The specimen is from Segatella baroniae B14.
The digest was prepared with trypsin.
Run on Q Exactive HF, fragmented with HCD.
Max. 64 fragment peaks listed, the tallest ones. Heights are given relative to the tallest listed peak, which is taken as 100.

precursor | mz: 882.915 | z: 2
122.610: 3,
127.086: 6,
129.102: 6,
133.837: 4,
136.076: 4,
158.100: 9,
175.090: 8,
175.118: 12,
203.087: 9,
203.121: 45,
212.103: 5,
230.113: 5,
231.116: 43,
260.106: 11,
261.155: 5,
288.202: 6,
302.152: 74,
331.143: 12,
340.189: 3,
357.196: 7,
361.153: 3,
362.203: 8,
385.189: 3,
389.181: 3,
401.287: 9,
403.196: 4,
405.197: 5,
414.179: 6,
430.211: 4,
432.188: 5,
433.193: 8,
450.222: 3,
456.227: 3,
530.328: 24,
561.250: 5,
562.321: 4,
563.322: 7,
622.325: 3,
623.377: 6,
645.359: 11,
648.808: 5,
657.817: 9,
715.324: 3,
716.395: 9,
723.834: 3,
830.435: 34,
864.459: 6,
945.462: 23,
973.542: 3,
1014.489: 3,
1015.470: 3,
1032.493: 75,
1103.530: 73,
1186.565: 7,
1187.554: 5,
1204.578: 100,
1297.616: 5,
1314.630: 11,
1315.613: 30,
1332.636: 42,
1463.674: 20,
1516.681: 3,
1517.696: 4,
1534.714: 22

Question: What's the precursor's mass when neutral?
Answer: By the relation M = (m/z − 1.00728) × 2, M is 1763.815 Da.

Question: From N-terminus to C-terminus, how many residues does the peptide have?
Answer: Peptide length = 16 residues.

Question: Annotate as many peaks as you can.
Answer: 175.118 -> y1, 288.202 -> y2, 401.287 -> y3, 530.328 -> y4, 645.359 -> y5, 716.395 -> y6, 830.435 -> y7, 945.462 -> y8, 1032.493 -> y9, 1103.530 -> y10, 1204.578 -> y11, 1332.636 -> y12, 1463.674 -> y13, 1534.714 -> y14, 231.116 -> b2, 302.152 -> b3, 433.193 -> b4, 561.250 -> b5, 1014.489 -> y9-H2O, 1015.470 -> y9-NH3, 1186.565 -> y11-H2O, 1187.554 -> y11-NH3, 1314.630 -> y12-H2O, 1315.613 -> y12-NH3, 657.817 -> y12-H2O++, 723.834 -> y13-NH3++, 1517.696 -> y14-NH3, 715.324 -> b7-H2O, 203.121 -> a2, 405.197 -> a4, 212.103 -> QT-H2O internal, 230.113 -> QT internal, 260.106 -> MQ internal, 331.143 -> AMQ internal, 361.153 -> MQT internal, 430.211 -> VAMQ internal, 432.188 -> AMQT internal

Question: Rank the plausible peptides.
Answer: MVAMQTASDNADELLR (near certain)

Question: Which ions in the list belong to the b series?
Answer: b2, b3, b4 and b5.